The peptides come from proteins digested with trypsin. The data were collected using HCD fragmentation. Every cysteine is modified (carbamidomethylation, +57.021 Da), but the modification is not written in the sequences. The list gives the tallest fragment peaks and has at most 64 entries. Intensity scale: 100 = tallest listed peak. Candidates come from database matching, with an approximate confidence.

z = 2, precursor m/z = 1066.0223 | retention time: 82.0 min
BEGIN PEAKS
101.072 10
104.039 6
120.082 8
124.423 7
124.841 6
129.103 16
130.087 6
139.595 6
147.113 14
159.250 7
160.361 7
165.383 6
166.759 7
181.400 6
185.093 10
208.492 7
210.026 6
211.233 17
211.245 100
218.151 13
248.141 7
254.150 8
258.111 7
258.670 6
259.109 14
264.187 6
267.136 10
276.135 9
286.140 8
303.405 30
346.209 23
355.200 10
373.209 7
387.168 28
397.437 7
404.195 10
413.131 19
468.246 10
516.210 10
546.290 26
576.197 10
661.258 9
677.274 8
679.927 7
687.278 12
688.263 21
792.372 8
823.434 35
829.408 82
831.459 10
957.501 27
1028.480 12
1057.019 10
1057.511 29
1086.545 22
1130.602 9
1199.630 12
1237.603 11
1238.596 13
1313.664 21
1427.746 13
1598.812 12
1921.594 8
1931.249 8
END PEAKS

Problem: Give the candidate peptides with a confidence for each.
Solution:
1. QFQEGDINIEKPADAEGAAK	high, 99%

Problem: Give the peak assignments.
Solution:
* 829.408 = y9
* 1057.511 = precursor-NH3²⁺
* 387.168 = b3-NH3
* 957.501 = y10
* 546.290 = y6
* 346.209 = y4
* 1086.545 = y11
* 1313.664 = y13
* 688.263 = b6-NH3
* 129.103 = y1-H2O
* 147.113 = y1
* 259.109 = b2-NH3
* 218.151 = y2
* 1598.812 = y16
* 1028.480 = b9-NH3
* 1199.630 = y12
* 687.278 = b6-H2O
* 1057.019 = precursor-H2O²⁺
* 516.210 = b4-NH3
* 404.195 = b3
* 355.200 = int EKP
* 101.072 = a1
* 276.135 = b2
* 120.082 = imm F
* 286.140 = int GDI
* 258.111 = int QE
* 248.141 = a2
* 130.087 = y1-NH3

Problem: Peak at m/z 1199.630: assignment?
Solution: The identity of the m/z 1199.630 peak is y12: the last 12 residues (IEKPADAEGAAK), charge 1+.

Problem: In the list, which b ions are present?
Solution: b2 and b3.